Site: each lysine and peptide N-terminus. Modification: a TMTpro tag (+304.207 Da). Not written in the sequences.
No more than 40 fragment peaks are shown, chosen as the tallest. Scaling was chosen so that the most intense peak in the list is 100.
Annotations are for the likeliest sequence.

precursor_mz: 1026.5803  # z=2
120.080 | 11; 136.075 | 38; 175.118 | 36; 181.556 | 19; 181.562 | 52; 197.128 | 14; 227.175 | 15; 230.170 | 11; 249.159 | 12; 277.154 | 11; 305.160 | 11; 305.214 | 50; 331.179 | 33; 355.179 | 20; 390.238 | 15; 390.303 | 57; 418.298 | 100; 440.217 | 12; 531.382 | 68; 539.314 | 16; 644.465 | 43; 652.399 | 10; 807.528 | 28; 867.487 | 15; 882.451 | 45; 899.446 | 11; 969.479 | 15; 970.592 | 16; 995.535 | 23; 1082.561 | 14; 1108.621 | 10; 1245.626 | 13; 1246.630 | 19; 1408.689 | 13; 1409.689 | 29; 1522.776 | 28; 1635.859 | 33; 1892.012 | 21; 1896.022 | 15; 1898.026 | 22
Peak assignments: [(175.118, "y1+"), (969.479, "y9+"), (1082.561, "y10+"), (1245.626, "y11+"), (1408.689, "y12+"), (418.298, "b1+"), (531.382, "b2+"), (644.465, "b3+"), (807.528, "b4+"), (970.592, "b5+"), (305.160, "y2-NH3+"), (390.303, "a1+"), (227.175, "internal-LL"), (249.159, "internal-LY-CO"), (277.154, "internal-LY"), (390.238, "internal-LLY"), (440.217, "internal-LYY"), (120.080, "F immonium"), (136.075, "Y immonium"), (305.214, "whole tag"), (1246.630, "y11+ iso1")]
Rank 1: ILLYYIAGSLSTMFR (confidence 0.99)
Backbone bonds with an ion: 7 of 14 | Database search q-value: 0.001 | Protein match: Histone acetyltransferase type B catalytic subunit (HAT1, O14929) | Position in protein: 74-88 | Taxon: Homo sapiens | Precursor neutral mass: 2051.146 Da | Order not fixed by the main ion series: A7-F14

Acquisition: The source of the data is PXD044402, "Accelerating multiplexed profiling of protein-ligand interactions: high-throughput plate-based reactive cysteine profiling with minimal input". This one is from Homo sapiens. The sample: strain: HEK293T; material: cell lysate; extract: DBIA-labelled cysteine peptides, streptavidin enrichment. Enzymatic digestion was performed using trypsin. Instrument = Orbitrap Eclipse; fragmentation = HCD.